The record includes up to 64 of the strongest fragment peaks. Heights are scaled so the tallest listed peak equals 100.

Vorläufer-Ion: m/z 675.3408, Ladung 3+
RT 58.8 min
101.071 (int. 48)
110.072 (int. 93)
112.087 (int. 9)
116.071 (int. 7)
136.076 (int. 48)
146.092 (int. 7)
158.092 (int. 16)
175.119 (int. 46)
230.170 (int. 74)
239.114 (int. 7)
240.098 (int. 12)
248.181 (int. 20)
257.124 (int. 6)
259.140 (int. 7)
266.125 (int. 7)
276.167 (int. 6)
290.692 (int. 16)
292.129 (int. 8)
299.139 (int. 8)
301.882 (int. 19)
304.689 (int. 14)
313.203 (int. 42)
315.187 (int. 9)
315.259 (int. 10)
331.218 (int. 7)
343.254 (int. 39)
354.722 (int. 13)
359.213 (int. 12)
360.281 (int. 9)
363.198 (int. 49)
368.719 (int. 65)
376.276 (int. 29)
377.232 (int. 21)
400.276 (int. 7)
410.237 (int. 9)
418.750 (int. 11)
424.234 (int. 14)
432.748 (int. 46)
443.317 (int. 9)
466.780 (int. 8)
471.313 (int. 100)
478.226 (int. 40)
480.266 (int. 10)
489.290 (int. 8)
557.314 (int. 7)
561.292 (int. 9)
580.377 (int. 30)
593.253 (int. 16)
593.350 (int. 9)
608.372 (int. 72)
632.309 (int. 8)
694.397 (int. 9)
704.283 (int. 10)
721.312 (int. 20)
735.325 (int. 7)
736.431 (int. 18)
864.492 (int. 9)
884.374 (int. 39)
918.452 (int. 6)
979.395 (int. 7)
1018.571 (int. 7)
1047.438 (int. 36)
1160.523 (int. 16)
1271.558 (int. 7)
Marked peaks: 175.12 y1; 276.17 y2; 363.20 y3; 478.23 y4; 593.25 y5; 721.31 y6; 884.37 y7; 1047.44 y8; 1160.52 y9; 343.25 b1; 471.31 b2; 608.37 b3; 304.69 b3^2; 736.43 b4; 368.72 b4^2; 864.49 b5; 432.75 b5^2; 489.29 b6^2; 158.09 y1-NH3; 259.14 y2-NH3; 704.28 y6-NH3; 1271.56 y10-NH3; 424.23 b5-NH3^2; 315.26 a1; 443.32 a2; 580.38 a3; 257.12 internal QQ; 266.13 internal QH; 292.13 internal YQ; 101.07 imm. Q; 110.07 imm. H; 112.09 imm. R-NH3; 136.08 imm. Y; 230.17 whole tag
Possible identities: {"(tmt)-LQHQQLYYQDDSTR": "high, 99%"}
Modifications: a TMT 6/10/11-plex tag on the N-terminus | Mass error: +2.2 ppm | Intensity explained: 75% | Bond coverage: 13 of 13 | Species: Mus musculus

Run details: Sample: Mus musculus. Experimental condition: material: heart; mixed conditions: sexes and strains or genotypes in one TMT set; fraction: 3. The proteins underwent trypsin digestion. The spectra come from Q Exactive HF, and fragmentation was by HCD.